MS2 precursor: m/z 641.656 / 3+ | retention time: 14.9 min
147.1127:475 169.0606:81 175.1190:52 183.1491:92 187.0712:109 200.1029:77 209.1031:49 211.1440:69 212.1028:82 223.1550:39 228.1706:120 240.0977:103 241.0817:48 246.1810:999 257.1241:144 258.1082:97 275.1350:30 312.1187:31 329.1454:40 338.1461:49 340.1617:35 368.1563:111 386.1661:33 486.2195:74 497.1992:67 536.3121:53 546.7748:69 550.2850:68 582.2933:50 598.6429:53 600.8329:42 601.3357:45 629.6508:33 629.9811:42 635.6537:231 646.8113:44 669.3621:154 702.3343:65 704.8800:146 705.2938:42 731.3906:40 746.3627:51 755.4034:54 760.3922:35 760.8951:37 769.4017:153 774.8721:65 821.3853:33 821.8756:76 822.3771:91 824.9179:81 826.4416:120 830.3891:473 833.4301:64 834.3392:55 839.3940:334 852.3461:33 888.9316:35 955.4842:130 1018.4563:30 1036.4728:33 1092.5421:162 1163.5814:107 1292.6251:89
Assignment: EGAQEAHEAIRPSSVDVK
Confidence: 0.99
Modified residues: none
Formula: C80H131N25O30
Theoretical neutral mass: 1921.9494 Da
Matched intensity: 72%
Bond coverage: 12 of 17
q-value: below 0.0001
Organism: Aliivibrio salmonicida
Precursor neutral mass: 1921.946 Da
Order not shown by the fragments: A9-I10, P12-D16
Peak labels:
147.1127 475 y1
169.0606 81 b2-H2O
175.1190 52 none
183.1491 92 none
187.0712 109 b2
200.1029 77 int AQ
209.1031 49 int AH
211.1440 69 none
212.1028 82 none
223.1550 39 none
228.1706 120 y2-H2O
240.0977 103 b3-H2O
241.0817 48 none
246.1810 999 y2
257.1241 144 int GAQ
258.1082 97 b3
275.1350 30 none
312.1187 31 none
329.1454 40 int AQE
338.1461 49 int EAH
340.1617 35 none
368.1563 111 b4-H2O
386.1661 33 b4
486.2195 74 int PSSVD
497.1992 67 b5-H2O
536.3121 53 y10^2
546.7748 69 none
550.2850 68 none
582.2933 50 none
598.6429 53 y17^3
600.8329 42 y11^2
601.3357 45 y11^2 13C
629.6508 33 none
629.9811 42 none
635.6537 231 precursor-H2O^3
646.8113 44 none
669.3621 154 y12^2
702.3343 65 none
704.8800 146 y13^2
705.2938 42 b7-H2O
731.3906 40 y7
746.3627 51 none
755.4034 54 none
760.3922 35 y14-H2O^2
760.8951 37 y14-NH3^2
769.4017 153 y14^2
774.8721 65 none
821.3853 33 none
821.8756 76 none
822.3771 91 none
824.9179 81 y15-NH3^2
826.4416 120 none
830.3891 473 b16-H2O^2
833.4301 64 y15^2
834.3392 55 b8-H2O
839.3940 334 b16^2
852.3461 33 b8
888.9316 35 b17^2
955.4842 130 none
1018.4563 30 b10-H2O
1036.4728 33 b10
1092.5421 162 none
1163.5814 107 none
1292.6251 89 none

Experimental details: The sample derives from Aliivibrio salmonicida LFI1238. Recorded for this sample: strain: LFI1238; medium: minimal medium with 1% beta-chitin as sole carbon source; time: mid-exponential phase. Enzyme: trypsin. The spectra come from Q Exactive, and fragmentation was by HCD.